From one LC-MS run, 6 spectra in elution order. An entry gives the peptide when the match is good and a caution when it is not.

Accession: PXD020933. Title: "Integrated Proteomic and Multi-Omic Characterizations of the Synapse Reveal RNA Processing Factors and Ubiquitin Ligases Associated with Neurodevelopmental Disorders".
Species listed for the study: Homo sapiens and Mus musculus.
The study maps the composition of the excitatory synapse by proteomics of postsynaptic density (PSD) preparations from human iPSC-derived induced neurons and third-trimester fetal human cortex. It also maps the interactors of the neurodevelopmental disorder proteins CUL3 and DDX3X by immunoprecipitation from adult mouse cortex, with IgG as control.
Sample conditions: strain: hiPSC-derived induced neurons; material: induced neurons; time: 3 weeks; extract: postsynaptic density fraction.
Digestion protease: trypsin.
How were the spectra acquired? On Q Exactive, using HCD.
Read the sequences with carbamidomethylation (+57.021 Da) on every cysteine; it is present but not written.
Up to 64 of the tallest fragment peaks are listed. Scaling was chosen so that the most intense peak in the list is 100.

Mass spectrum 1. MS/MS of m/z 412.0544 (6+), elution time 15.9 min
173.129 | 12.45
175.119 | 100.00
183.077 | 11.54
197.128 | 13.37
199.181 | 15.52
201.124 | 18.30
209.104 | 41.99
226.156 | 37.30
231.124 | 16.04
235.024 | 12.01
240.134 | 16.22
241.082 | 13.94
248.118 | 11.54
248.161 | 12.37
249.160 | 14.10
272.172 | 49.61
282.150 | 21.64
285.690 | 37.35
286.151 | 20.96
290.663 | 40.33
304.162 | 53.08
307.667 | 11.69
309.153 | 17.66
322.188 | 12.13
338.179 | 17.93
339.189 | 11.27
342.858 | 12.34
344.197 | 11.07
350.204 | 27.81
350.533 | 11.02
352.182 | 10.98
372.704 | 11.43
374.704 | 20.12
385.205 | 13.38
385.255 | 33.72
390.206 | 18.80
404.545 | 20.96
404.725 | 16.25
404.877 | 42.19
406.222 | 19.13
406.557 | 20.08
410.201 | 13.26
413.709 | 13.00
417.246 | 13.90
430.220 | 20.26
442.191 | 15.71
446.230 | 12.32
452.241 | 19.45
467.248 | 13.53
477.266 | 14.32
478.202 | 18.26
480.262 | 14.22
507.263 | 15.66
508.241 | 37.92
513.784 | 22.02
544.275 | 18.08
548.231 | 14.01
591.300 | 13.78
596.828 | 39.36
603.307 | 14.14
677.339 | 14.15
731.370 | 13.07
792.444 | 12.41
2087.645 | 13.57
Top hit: KDHNIPQESPKPVKHQGELER at M+1, 90%
Matched peaks:
173.129 | 12.45 ?
175.119 | 100.00 y1
183.077 | 11.54 ?
197.128 | 13.37 ?
199.181 | 15.52 ?
201.124 | 18.30 ?
209.104 | 41.99 ?
226.156 | 37.30 ?
231.124 | 16.04 ?
235.024 | 12.01 ?
240.134 | 16.22 ?
241.082 | 13.94 ?
248.118 | 11.54 b4++
248.161 | 12.37 ?
249.160 | 14.10 ?
272.172 | 49.61 ?
282.150 | 21.64 ?
285.690 | 37.35 ?
286.151 | 20.96 y2-H2O
290.663 | 40.33 ?
304.162 | 53.08 y2
307.667 | 11.69 ?
309.153 | 17.66 ?
322.188 | 12.13 ?
338.179 | 17.93 ?
339.189 | 11.27 ?
342.858 | 12.34 ?
344.197 | 11.07 ?
350.204 | 27.81 ?
350.533 | 11.02 ?
352.182 | 10.98 ?
372.704 | 11.43 ?
374.704 | 20.12 ?
385.205 | 13.38 ?
385.255 | 33.72 ?
390.206 | 18.80 ?
404.545 | 20.96 ?
404.725 | 16.25 ?
404.877 | 42.19 ?
406.222 | 19.13 ?
406.557 | 20.08 ?
410.201 | 13.26 ?
413.709 | 13.00 ?
417.246 | 13.90 y3
430.220 | 20.26 ?
442.191 | 15.71 int. PQES
446.230 | 12.32 ?
452.241 | 19.45 ?
467.248 | 13.53 ?
477.266 | 14.32 ?
478.202 | 18.26 b4-NH3
480.262 | 14.22 ?
507.263 | 15.66 ?
508.241 | 37.92 ?
513.784 | 22.02 ?
544.275 | 18.08 ?
548.231 | 14.01 ?
591.300 | 13.78 ?
596.828 | 39.36 y10++
603.307 | 14.14 y5
677.339 | 14.15 ?
731.370 | 13.07 y6
792.444 | 12.41 ?
2087.645 | 13.57 ?

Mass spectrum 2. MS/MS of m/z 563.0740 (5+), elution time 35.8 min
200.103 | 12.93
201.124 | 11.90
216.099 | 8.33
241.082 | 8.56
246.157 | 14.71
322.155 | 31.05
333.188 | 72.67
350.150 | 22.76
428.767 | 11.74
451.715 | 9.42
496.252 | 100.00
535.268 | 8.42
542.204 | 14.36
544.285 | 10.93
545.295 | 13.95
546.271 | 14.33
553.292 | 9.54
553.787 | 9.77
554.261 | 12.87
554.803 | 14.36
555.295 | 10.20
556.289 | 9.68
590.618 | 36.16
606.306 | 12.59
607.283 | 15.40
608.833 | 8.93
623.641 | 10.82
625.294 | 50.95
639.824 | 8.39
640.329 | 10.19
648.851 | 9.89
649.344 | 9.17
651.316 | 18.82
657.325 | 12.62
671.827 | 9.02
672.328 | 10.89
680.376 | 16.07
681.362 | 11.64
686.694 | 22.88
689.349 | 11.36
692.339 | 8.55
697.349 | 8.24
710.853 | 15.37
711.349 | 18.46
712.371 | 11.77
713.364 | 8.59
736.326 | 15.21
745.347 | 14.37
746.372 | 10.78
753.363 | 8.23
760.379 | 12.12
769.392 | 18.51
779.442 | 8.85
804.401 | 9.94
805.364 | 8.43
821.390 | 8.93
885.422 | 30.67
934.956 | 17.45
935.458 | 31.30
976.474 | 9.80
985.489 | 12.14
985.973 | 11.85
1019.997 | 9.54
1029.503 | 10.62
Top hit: YWAAHDKEEAANRVQVTSQEYSAR at M+2, 99%
Matched peaks:
200.103 | 12.93 ?
201.124 | 11.90 int. VT
216.099 | 8.33 int. SQ
241.082 | 8.56 ?
246.157 | 14.71 y2
322.155 | 31.05 a2
333.188 | 72.67 y3
350.150 | 22.76 b2
428.767 | 11.74 ?
451.715 | 9.42 ?
496.252 | 100.00 y4
535.268 | 8.42 ?
542.204 | 14.36 ?
544.285 | 10.93 ?
545.295 | 13.95 ?
546.271 | 14.33 ?
553.292 | 9.54 ?
553.787 | 9.77 ?
554.261 | 12.87 ?
554.803 | 14.36 ?
555.295 | 10.20 ?
556.289 | 9.68 ?
590.618 | 36.16 b15+++
606.306 | 12.59 ?
607.283 | 15.40 y5-H2O
608.833 | 8.93 ?
623.641 | 10.82 b16+++
625.294 | 50.95 y5
639.824 | 8.39 ?
640.329 | 10.19 ?
648.851 | 9.89 ?
649.344 | 9.17 ?
651.316 | 18.82 ?
657.325 | 12.62 b17+++
671.827 | 9.02 ?
672.328 | 10.89 ?
680.376 | 16.07 ?
681.362 | 11.64 ?
686.694 | 22.88 ?
689.349 | 11.36 y18+++
692.339 | 8.55 ?
697.349 | 8.24 ?
710.853 | 15.37 ?
711.349 | 18.46 ?
712.371 | 11.77 y12++
713.364 | 8.59 ?
736.326 | 15.21 y6-NH3
745.347 | 14.37 ?
746.372 | 10.78 ?
753.363 | 8.23 ?
760.379 | 12.12 y13-H2O++
769.392 | 18.51 y13++
779.442 | 8.85 ?
804.401 | 9.94 ?
805.364 | 8.43 ?
821.390 | 8.93 b14++
885.422 | 30.67 b15++
934.956 | 17.45 b16++
935.458 | 31.30 b16++ 13C
976.474 | 9.80 b17-H2O++
985.489 | 12.14 b17++
985.973 | 11.85 ?
1019.997 | 9.54 b18-H2O++
1029.503 | 10.62 ?

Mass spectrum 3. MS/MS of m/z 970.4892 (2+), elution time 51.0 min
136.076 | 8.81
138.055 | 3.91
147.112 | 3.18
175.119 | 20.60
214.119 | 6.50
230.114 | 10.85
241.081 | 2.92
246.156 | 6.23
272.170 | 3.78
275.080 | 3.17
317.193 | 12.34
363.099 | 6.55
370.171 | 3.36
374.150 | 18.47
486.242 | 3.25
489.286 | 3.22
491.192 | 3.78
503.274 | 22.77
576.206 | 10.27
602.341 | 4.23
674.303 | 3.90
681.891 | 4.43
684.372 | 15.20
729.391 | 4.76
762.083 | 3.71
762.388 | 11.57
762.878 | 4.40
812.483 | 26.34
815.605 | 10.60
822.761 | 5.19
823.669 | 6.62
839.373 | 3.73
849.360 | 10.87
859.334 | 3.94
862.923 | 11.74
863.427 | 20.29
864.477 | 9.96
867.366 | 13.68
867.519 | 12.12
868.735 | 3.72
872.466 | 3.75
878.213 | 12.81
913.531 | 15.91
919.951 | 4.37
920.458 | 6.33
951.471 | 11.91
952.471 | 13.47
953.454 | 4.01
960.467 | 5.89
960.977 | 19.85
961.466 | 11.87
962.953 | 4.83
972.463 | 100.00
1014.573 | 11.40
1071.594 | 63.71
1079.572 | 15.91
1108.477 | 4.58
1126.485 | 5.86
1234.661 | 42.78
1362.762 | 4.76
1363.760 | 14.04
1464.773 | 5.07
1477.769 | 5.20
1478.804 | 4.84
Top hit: VNCSDKYGTTPLVWAAR at M+2, 99%
Matched peaks:
136.076 | 8.81 imm(Y)
138.055 | 3.91 ?
147.112 | 3.18 ?
175.119 | 20.60 y1
214.119 | 6.50 b2
230.114 | 10.85 ?
241.081 | 2.92 ?
246.156 | 6.23 y2
272.170 | 3.78 ?
275.080 | 3.17 int. NC
317.193 | 12.34 y3
363.099 | 6.55 int. CSD
370.171 | 3.36 ?
374.150 | 18.47 b3
486.242 | 3.25 y4-NH3
489.286 | 3.22 ?
491.192 | 3.78 int. CSDK
503.274 | 22.77 y4
576.206 | 10.27 b5
602.341 | 4.23 y5
674.303 | 3.90 ?
681.891 | 4.43 ?
684.372 | 15.20 ?
729.391 | 4.76 ?
762.083 | 3.71 ?
762.388 | 11.57 ?
762.878 | 4.40 ?
812.483 | 26.34 y7
815.605 | 10.60 ?
822.761 | 5.19 ?
823.669 | 6.62 ?
839.373 | 3.73 a7
849.360 | 10.87 b7-H2O
859.334 | 3.94 ?
862.923 | 11.74 y15++
863.427 | 20.29 y15++ 13C
864.477 | 9.96 ?
867.366 | 13.68 b7
867.519 | 12.12 ?
868.735 | 3.72 ?
872.466 | 3.75 ?
878.213 | 12.81 ?
913.531 | 15.91 y8
919.951 | 4.37 y16++
920.458 | 6.33 y16++ 13C
951.471 | 11.91 ?
952.471 | 13.47 ?
953.454 | 4.01 ?
960.467 | 5.89 prec-H2O++
960.977 | 19.85 prec-NH3++
961.466 | 11.87 ?
962.953 | 4.83 ?
972.463 | 100.00 ?
1014.573 | 11.40 y9
1071.594 | 63.71 y10
1079.572 | 15.91 ?
1108.477 | 4.58 b10-H2O
1126.485 | 5.86 b10
1234.661 | 42.78 y11
1362.762 | 4.76 y12
1363.760 | 14.04 y12 13C
1464.773 | 5.07 ?
1477.769 | 5.20 y13
1478.804 | 4.84 ?

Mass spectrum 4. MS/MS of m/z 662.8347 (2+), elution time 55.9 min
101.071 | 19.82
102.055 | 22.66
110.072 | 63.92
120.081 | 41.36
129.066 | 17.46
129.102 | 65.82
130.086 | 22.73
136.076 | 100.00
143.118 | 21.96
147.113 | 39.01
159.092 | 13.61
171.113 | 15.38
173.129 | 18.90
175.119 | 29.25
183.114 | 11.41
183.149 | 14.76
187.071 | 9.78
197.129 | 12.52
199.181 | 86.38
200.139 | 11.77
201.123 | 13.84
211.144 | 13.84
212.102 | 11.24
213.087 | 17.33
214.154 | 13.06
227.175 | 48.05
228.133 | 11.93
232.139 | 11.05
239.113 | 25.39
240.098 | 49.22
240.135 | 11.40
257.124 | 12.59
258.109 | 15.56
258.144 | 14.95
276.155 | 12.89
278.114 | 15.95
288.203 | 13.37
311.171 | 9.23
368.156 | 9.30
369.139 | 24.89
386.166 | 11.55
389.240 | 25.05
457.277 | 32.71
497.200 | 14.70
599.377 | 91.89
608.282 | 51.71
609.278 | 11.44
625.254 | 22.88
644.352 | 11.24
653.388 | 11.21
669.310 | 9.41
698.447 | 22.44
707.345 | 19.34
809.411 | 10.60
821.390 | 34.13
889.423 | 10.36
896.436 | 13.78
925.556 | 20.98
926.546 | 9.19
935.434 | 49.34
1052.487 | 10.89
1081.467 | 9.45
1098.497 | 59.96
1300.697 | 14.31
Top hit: LLYNNVS(+27.99)NFGR, 85%
Matched peaks:
101.071 | 19.82 ?
102.055 | 22.66 ?
110.072 | 63.92 ?
120.081 | 41.36 imm(F)
129.066 | 17.46 ?
129.102 | 65.82 ?
130.086 | 22.73 ?
136.076 | 100.00 imm(Y)
143.118 | 21.96 ?
147.113 | 39.01 ?
159.092 | 13.61 ?
171.113 | 15.38 ?
173.129 | 18.90 ?
175.119 | 29.25 y1
183.114 | 11.41 ?
183.149 | 14.76 ?
187.071 | 9.78 ?
197.129 | 12.52 ?
199.181 | 86.38 a2
200.139 | 11.77 ?
201.123 | 13.84 ?
211.144 | 13.84 ?
212.102 | 11.24 ?
213.087 | 17.33 ?
214.154 | 13.06 ?
227.175 | 48.05 b2
228.133 | 11.93 ?
232.139 | 11.05 y2
239.113 | 25.39 ?
240.098 | 49.22 ?
240.135 | 11.40 ?
257.124 | 12.59 ?
258.109 | 15.56 ?
258.144 | 14.95 ?
276.155 | 12.89 ?
278.114 | 15.95 ?
288.203 | 13.37 ?
311.171 | 9.23 ?
368.156 | 9.30 ?
369.139 | 24.89 ?
386.166 | 11.55 ?
389.240 | 25.05 ?
457.277 | 32.71 ?
497.200 | 14.70 ?
599.377 | 91.89 ?
608.282 | 51.71 y5
609.278 | 11.44 ?
625.254 | 22.88 ?
644.352 | 11.24 ?
653.388 | 11.21 ?
669.310 | 9.41 ?
698.447 | 22.44 ?
707.345 | 19.34 y6
809.411 | 10.60 ?
821.390 | 34.13 y7
889.423 | 10.36 ?
896.436 | 13.78 ?
925.556 | 20.98 ?
926.546 | 9.19 ?
935.434 | 49.34 y8
1052.487 | 10.89 ?
1081.467 | 9.45 y9-NH3
1098.497 | 59.96 y9
1300.697 | 14.31 ?

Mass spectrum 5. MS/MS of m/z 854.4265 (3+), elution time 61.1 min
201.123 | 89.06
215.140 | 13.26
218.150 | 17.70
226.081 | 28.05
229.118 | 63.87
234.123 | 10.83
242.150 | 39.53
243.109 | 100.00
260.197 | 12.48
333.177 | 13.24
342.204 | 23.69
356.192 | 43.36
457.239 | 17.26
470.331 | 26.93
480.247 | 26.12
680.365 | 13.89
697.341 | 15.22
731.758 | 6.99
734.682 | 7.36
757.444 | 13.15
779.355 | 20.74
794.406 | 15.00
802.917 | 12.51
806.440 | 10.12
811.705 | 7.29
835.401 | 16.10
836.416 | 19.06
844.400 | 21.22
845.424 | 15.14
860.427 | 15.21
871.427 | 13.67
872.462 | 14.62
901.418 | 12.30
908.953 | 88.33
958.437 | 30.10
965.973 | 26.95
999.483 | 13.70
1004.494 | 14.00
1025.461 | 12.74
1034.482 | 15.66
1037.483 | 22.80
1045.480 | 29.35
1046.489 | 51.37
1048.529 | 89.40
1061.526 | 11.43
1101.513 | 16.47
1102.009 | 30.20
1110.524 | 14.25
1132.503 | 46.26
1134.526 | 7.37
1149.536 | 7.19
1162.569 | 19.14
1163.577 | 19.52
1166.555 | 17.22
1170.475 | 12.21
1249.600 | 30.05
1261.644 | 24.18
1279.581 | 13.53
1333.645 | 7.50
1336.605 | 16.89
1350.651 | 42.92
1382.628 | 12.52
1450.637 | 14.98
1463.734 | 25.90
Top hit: DILQCNPDTEICTKDGETPLIK at M+1, 80% / DILQCN(+0.98)PDTEICTKDGETPLIK, 5%
Matched peaks, assuming the first:
201.123 | 89.06 a2
215.140 | 13.26 ?
218.150 | 17.70 ?
226.081 | 28.05 ?
229.118 | 63.87 b2
234.123 | 10.83 ?
242.150 | 39.53 ?
243.109 | 100.00 ?
260.197 | 12.48 y2
333.177 | 13.24 ?
342.204 | 23.69 b3
356.192 | 43.36 ?
457.239 | 17.26 ?
470.331 | 26.93 y4
480.247 | 26.12 ?
680.365 | 13.89 ?
697.341 | 15.22 ?
731.758 | 6.99 ?
734.682 | 7.36 ?
757.444 | 13.15 y7
779.355 | 20.74 ?
794.406 | 15.00 y14-NH3++
802.917 | 12.51 y14++
806.440 | 10.12 ?
811.705 | 7.29 ?
835.401 | 16.10 ?
836.416 | 19.06 ?
844.400 | 21.22 ?
845.424 | 15.14 ?
860.427 | 15.21 y15++
871.427 | 13.67 ?
872.462 | 14.62 y8
901.418 | 12.30 ?
908.953 | 88.33 y16++
958.437 | 30.10 ?
965.973 | 26.95 y17++
999.483 | 13.70 ?
1004.494 | 14.00 ?
1025.461 | 12.74 ?
1034.482 | 15.66 ?
1037.483 | 22.80 y18-NH3++
1045.480 | 29.35 ?
1046.489 | 51.37 ?
1048.529 | 89.40 ?
1061.526 | 11.43 ?
1101.513 | 16.47 y19-NH3++
1102.009 | 30.20 y19-NH3++ 13C
1110.524 | 14.25 ?
1132.503 | 46.26 ?
1134.526 | 7.37 ?
1149.536 | 7.19 ?
1162.569 | 19.14 ?
1163.577 | 19.52 ?
1166.555 | 17.22 y20++
1170.475 | 12.21 ?
1249.600 | 30.05 ?
1261.644 | 24.18 y11
1279.581 | 13.53 ?
1333.645 | 7.50 ?
1336.605 | 16.89 ?
1350.651 | 42.92 ?
1382.628 | 12.52 ?
1450.637 | 14.98 ?
1463.734 | 25.90 ?

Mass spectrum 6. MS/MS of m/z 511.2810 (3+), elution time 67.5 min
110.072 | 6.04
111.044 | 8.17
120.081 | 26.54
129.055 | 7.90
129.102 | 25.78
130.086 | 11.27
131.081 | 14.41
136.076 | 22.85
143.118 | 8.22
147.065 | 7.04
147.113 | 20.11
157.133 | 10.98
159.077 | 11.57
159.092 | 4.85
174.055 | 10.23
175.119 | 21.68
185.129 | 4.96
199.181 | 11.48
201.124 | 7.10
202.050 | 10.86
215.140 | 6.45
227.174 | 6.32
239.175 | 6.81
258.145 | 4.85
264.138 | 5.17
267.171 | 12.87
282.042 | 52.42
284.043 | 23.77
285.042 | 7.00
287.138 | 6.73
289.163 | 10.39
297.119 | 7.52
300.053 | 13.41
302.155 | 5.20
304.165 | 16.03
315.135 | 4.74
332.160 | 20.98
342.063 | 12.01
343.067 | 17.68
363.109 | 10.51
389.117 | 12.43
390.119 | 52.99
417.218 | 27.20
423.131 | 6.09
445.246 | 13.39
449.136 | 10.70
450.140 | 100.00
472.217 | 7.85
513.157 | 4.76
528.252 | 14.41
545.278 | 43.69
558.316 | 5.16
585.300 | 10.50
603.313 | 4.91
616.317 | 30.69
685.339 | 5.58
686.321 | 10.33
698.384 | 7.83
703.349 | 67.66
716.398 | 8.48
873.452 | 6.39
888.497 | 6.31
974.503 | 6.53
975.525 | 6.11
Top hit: W(+31.99)LLLTGISAQQNR, 90%
Matched peaks:
110.072 | 6.04 ?
111.044 | 8.17 ?
120.081 | 26.54 ?
129.055 | 7.90 ?
129.102 | 25.78 ?
130.086 | 11.27 ?
131.081 | 14.41 ?
136.076 | 22.85 ?
143.118 | 8.22 ?
147.065 | 7.04 ?
147.113 | 20.11 ?
157.133 | 10.98 ?
159.077 | 11.57 ?
159.092 | 4.85 imm(W)
174.055 | 10.23 ?
175.119 | 21.68 y1
185.129 | 4.96 ?
199.181 | 11.48 ?
201.124 | 7.10 ?
202.050 | 10.86 ?
215.140 | 6.45 ?
227.174 | 6.32 ?
239.175 | 6.81 ?
258.145 | 4.85 int. GIS
264.138 | 5.17 ?
267.171 | 12.87 ?
282.042 | 52.42 ?
284.043 | 23.77 ?
285.042 | 7.00 ?
287.138 | 6.73 ?
289.163 | 10.39 y2
297.119 | 7.52 ?
300.053 | 13.41 ?
302.155 | 5.20 ?
304.165 | 16.03 a2
315.135 | 4.74 ?
332.160 | 20.98 b2
342.063 | 12.01 ?
343.067 | 17.68 ?
363.109 | 10.51 ?
389.117 | 12.43 ?
390.119 | 52.99 ?
417.218 | 27.20 y3
423.131 | 6.09 ?
445.246 | 13.39 b3
449.136 | 10.70 ?
450.140 | 100.00 ?
472.217 | 7.85 ?
513.157 | 4.76 ?
528.252 | 14.41 y4-NH3
545.278 | 43.69 y4
558.316 | 5.16 ?
585.300 | 10.50 ?
603.313 | 4.91 ?
616.317 | 30.69 y5
685.339 | 5.58 y6-H2O
686.321 | 10.33 y6-NH3
698.384 | 7.83 b6-H2O
703.349 | 67.66 y6
716.398 | 8.48 b6
873.452 | 6.39 y8
888.497 | 6.31 ?
974.503 | 6.53 y9
975.525 | 6.11 ?